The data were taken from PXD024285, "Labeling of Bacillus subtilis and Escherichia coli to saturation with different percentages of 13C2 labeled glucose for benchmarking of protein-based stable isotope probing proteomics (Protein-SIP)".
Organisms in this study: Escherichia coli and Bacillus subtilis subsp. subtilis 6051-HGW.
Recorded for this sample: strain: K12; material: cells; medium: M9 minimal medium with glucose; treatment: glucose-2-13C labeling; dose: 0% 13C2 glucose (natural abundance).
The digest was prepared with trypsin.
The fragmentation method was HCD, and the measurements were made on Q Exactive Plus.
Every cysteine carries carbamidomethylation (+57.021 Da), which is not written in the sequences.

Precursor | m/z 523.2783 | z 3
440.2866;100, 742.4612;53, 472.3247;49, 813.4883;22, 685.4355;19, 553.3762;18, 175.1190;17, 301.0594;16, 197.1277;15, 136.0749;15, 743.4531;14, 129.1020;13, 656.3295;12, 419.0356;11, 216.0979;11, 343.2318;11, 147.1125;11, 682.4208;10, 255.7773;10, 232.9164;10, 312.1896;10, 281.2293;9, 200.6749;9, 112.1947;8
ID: NTDIAEELELPPVK, probability 0.90
Formula: C69H114N16O25
Error: -0.7 ppm
Species: Escherichia coli
Precursor neutral mass: 1566.813 Da
Interpreted peaks: 440.2866 y4, 553.3762 y5, 129.1020 y1-H2O, 216.0979 b2, 343.2318 y3, 147.1125 y1, 682.4208 y6